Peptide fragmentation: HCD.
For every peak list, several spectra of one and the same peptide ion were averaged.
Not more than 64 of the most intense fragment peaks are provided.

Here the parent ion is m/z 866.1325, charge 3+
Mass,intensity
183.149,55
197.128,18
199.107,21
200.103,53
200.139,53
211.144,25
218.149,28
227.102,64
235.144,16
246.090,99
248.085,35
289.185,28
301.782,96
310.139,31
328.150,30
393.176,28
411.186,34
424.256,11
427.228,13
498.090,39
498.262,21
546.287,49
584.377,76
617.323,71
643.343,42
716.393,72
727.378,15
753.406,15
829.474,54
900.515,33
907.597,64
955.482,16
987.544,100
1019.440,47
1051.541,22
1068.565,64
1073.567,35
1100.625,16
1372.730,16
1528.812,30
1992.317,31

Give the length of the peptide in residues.
Number of residues: 25.

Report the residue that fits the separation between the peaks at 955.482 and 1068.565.
The interval measures 113.083 and matches leucine or isoleucine (L/I), residue mass 113.084.

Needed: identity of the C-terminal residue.
Residue: lysine (K).

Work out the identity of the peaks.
{"218.15": "y2", "289.19": "y3", "546.29": "y5", "617.32": "y6", "716.39": "y7", "829.47": "y8", "900.52": "y9", "987.54": "y10", "1100.63": "y11", "1528.81": "y15", "200.10": "b2", "427.23": "b4", "498.26": "b5", "727.38": "b7", "955.48": "b9", "1068.57": "b10", "200.14": "y2-H2O", "643.34": "y13-NH3++", "1051.54": "b10-NH3", "183.15": "internal IP-CO", "199.11": "internal PE-CO", "211.14": "internal IP", "227.10": "internal PE", "310.14": "internal PET-H2O", "328.15": "internal PET"}

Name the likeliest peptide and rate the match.
- AQLNATQVEIPETTLSALVAEQAAK 99%

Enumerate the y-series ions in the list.
y2, y3, y5, y6, y7, y8, y9, y10, y11 and y15.